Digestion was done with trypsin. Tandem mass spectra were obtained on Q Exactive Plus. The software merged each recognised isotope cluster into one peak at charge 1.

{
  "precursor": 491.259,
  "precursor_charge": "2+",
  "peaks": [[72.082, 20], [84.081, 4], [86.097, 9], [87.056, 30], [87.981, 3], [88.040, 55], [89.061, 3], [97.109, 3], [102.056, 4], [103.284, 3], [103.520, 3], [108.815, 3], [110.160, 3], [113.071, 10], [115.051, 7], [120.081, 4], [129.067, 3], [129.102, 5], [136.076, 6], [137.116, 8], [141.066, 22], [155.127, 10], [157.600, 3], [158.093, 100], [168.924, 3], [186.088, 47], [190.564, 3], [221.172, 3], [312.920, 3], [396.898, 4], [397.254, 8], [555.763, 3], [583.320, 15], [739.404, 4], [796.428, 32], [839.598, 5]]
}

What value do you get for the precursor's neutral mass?
980.503 Da, found by subtracting 1.00728 from the m/z and multiplying the difference by 2.

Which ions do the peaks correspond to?
72.082 -> Imm-V, 86.097 -> Imm-L/I, 87.056 -> a1, 102.056 -> Imm-E, 115.051 -> internal-GG, 129.067 -> internal-AG, 137.116 -> y1-H2O, 155.127 -> y1, 158.093 -> a2, 186.088 -> b2, 397.254 -> y3, 583.320 -> y5, 739.404 -> y7, 796.428 -> y8

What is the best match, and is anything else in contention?
NAGGVGELEK[+8.0142], 0.99

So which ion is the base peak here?
At m/z 158.093: a2, corresponding to the first 2 residues (NA), charge 1+, minus CO.

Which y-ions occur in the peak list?
y1, y3, y5, y7 and y8.

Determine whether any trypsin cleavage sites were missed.
Count: 0.

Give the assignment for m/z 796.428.
For m/z 796.428, the assignment is y8: the last 8 residues (GGVGELEK), charge 1+.